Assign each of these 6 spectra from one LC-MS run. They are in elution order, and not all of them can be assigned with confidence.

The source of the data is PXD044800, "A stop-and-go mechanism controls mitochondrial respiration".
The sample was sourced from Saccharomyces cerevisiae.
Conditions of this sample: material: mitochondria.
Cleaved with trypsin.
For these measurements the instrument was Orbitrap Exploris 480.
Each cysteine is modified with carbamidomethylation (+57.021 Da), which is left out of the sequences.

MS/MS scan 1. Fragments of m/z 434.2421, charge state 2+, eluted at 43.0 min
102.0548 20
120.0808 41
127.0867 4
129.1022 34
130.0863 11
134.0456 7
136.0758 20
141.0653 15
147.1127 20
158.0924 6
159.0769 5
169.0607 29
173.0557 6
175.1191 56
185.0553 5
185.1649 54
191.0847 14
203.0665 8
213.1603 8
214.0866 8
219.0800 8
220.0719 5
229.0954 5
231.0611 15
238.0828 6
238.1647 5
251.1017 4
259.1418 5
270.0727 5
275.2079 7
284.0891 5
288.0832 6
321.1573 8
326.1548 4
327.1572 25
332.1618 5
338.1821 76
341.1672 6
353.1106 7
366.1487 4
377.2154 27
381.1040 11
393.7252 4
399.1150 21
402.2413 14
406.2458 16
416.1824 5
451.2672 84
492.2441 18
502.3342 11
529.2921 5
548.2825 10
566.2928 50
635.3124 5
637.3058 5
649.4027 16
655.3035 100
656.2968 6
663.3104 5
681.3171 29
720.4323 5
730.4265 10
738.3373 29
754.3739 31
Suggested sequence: M[Oxidation]AFGGLKK, fair
Precursor neutral mass: 866.470 Da
Labelled peaks: 120.0808 is immonium F; 129.1022 is y1-H2O; 130.0863 is y1-NH3; 147.1127 is y1; 191.0847 is a2; 219.0800 is b2; 275.2079 is y2; 366.1487 is b3; 402.2413 is prec-CH4SO^2+; 502.3342 is y5; 649.4027 is y6

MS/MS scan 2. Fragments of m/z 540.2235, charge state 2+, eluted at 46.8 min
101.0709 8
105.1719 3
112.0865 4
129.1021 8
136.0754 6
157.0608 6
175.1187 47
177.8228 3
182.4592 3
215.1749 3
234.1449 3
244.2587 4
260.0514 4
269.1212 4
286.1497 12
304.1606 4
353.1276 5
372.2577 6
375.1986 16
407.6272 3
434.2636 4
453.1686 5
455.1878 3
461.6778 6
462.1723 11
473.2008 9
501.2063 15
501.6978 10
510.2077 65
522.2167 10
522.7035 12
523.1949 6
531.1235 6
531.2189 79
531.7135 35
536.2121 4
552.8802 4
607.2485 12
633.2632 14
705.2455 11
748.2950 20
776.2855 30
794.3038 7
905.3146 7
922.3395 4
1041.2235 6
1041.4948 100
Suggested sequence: no confident match
Precursor neutral mass: 1078.432 Da

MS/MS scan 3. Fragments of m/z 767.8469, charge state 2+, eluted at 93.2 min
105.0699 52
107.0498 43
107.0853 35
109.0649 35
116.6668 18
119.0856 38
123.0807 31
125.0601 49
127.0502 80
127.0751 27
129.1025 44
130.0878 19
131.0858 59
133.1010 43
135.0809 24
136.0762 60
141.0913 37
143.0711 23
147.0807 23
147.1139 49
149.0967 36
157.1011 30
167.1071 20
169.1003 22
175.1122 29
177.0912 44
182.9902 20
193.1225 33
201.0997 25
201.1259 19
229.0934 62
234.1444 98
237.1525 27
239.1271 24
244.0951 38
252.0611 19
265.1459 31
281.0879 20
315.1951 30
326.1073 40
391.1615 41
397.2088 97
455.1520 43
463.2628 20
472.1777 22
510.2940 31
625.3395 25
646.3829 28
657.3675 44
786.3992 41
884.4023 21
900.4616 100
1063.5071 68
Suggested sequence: unassigned
Precursor neutral mass: 1533.679 Da

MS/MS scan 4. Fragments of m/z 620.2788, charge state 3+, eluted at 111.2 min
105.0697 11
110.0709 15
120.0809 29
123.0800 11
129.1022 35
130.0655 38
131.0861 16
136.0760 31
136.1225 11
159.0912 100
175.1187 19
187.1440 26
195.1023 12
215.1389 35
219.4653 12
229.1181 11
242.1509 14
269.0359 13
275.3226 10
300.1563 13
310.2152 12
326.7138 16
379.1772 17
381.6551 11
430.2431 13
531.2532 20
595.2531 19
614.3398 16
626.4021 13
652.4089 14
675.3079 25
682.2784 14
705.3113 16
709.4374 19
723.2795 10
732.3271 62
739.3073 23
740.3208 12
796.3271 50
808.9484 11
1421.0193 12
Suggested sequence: ITLQFCNWGGSSEGM[Oxidation]R, good
Share of listed intensity explained: 52% | Species: Saccharomyces cerevisiae | Precursor neutral mass: 1857.815 Da
Labelled peaks: 120.0809 is immonium F; 159.0912 is immonium W; 175.1187 is y1; 187.1440 is a2; 215.1389 is b2; 310.2152 is b3-H2O; 379.1772 is y3; 531.2532 is y5-CH4SO; 595.2531 is y5; 675.3079 is y7-CH4SO; 682.2784 is y6; 732.3271 is y8-CH4SO; 739.3073 is y7; 796.3271 is y8

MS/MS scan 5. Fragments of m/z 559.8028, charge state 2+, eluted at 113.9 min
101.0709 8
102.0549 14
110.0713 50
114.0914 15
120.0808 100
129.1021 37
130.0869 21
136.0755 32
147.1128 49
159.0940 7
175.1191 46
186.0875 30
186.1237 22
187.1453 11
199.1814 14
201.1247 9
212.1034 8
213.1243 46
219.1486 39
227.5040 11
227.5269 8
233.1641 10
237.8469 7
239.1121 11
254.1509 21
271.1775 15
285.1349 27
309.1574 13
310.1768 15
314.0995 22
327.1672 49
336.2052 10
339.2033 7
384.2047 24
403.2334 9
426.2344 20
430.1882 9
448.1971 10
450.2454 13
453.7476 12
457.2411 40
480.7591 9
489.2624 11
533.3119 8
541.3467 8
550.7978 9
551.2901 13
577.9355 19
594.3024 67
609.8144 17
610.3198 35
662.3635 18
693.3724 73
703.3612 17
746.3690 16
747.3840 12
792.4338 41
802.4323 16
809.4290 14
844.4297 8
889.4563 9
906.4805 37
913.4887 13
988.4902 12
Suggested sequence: no reliable match
Precursor neutral mass: 1117.591 Da

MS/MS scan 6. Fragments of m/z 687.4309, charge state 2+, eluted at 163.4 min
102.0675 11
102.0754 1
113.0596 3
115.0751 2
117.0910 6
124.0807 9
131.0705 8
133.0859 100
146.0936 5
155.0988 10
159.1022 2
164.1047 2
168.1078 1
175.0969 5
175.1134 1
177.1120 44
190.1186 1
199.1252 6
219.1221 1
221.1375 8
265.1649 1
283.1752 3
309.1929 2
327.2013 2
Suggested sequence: no reliable match
Precursor neutral mass: 1372.847 Da